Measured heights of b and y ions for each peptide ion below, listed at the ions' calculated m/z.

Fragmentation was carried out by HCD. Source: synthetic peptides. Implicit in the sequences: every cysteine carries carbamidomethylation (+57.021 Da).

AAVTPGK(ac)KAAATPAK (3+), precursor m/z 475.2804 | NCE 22
143.081 21 b2, 242.150 12 b3, 315.203 3 y3, 343.198 13 b4
469.277 14 b10^2+, 487.287 1 y5, 492.795 3 y10^2+, 541.322 100 y11^2+
558.325 1 y6, 591.846 85 y12^2+, 629.362 1 y7, 641.380 93 y13^2+
676.898 13 y14^2+

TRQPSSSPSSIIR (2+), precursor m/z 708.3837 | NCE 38
175.119 78 y1, 258.156 54 b2, 288.203 8 y2, 336.706 2 y6^2+
372.685 3 b7^2+, 386.215 19 b3, 401.287 4 y3, 421.212 2 b8^2+
464.728 2 b9^2+, 488.319 3 y4, 508.244 3 b10^2+, 515.780 3 y10^2+
564.786 1 b11^2+, 570.299 3 b5, 575.351 2 y5, 657.331 6 b6
657.860 10 y12^2+, 672.404 31 y6, 744.363 21 b7, 759.436 14 y7
846.468 14 y8, 928.448 5 b9, 933.500 19 y9, 1015.480 24 b10
1030.553 100 y10, 1128.564 17 b11, 1158.611 33 y11, 1241.648 9 b12

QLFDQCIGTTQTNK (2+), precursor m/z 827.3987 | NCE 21
147.113 5 y1, 242.150 28 b2, 261.156 15 y2, 362.203 19 y3
389.218 13 b3, 490.262 14 y4, 504.245 13 b4, 575.780 4 y10^2+
591.310 23 y5, 632.304 12 b5, 633.293 10 y11^2+, 692.357 16 y6
706.827 24 y12^2+, 749.379 100 y7, 763.369 7 y13^2+, 792.334 9 b6
862.463 29 y8, 905.419 17 b7, 962.440 4 b8, 1022.494 35 y9
1063.488 4 b9, 1150.552 15 y10, 1164.535 3 b10, 1265.579 25 y11
1292.594 4 b11, 1393.642 2 b12, 1412.647 33 y12

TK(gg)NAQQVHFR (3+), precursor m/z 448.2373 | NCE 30
175.119 22 y1, 230.127 20 y3^2+, 265.140 3 b4^2+, 279.661 5 y4^2+
322.187 30 y2, 329.169 10 b5^2+, 344.193 13 b2, 393.199 5 b6^2+
407.720 8 y6^2+, 443.238 24 y7^2+, 458.236 8 b3, 459.246 100 y3
500.260 64 y8^2+, 529.273 12 b4, 558.315 53 y4, 621.329 13 y9^2+
657.331 14 b5, 686.373 53 y5, 785.390 9 b6, 814.432 22 y6
885.469 11 y7, 999.512 10 y8

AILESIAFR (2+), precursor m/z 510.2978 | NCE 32
175.119 7 y1, 185.128 45 b2, 298.213 8 b3, 322.187 5 y2
393.224 14 y3, 427.255 1 b4, 506.309 11 y4, 593.341 73 y5
722.383 67 y6, 835.467 100 y7

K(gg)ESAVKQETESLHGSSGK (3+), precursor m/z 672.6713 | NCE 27
286.643 11 y6^2+, 372.188 23 b2, 435.220 20 y5, 501.746 13 y10^2+
507.764 24 b8^2+, 530.257 12 b4, 572.279 30 y6, 622.810 14 b10^2+
629.325 31 b5, 630.297 12 y12^2+, 666.326 26 b11^2+, 694.344 24 y13^2+
722.868 13 b12^2+, 743.878 28 y14^2+, 757.420 17 b6, 772.395 30 y8
779.397 21 y15^2+, 791.397 17 b13^2+, 822.913 100 y16^2+, 887.434 22 y17^2+
901.437 18 y9, 1002.485 19 y10, 1131.528 16 y11

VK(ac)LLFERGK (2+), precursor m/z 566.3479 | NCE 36
204.134 2 y2, 270.181 56 b2, 360.235 9 y3, 383.265 15 b3
489.278 9 y4, 516.814 12 y8^2+, 636.346 34 y5, 749.430 62 y6
862.515 100 y7, 1032.620 12 y8

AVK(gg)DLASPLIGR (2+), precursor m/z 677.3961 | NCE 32
171.113 6 b2, 175.119 5 y1, 232.140 21 y2, 345.224 6 y3
413.251 25 b3, 458.309 2 y4, 528.278 5 b4, 555.361 39 y5
592.343 32 y10^2+, 641.362 5 b5, 641.878 2 y11^2+, 642.393 49 y6
712.399 4 b6, 713.430 67 y7, 799.431 3 b7, 826.515 49 y8
941.541 100 y9, 1183.679 19 y10

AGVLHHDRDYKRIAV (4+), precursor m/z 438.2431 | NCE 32
118.086 3 y1, 129.066 7 b2, 189.123 2 y2, 228.134 4 b3
375.237 20 y6^2+, 424.898 7 y10^3+, 458.309 4 y4, 470.585 68 y11^3+
501.249 8 b9^2+, 508.279 45 y12^3+, 510.801 19 y8^2+, 521.283 5 b13^3+
541.302 16 y13^3+, 544.962 3 b14^3+, 560.309 100 y14^3+, 568.315 20 y9^2+
586.404 5 y5, 636.844 99 y10^2+, 646.828 2 b11^2+, 705.373 72 y11^2+
749.467 7 y6, 761.916 43 y12^2+, 864.494 3 y7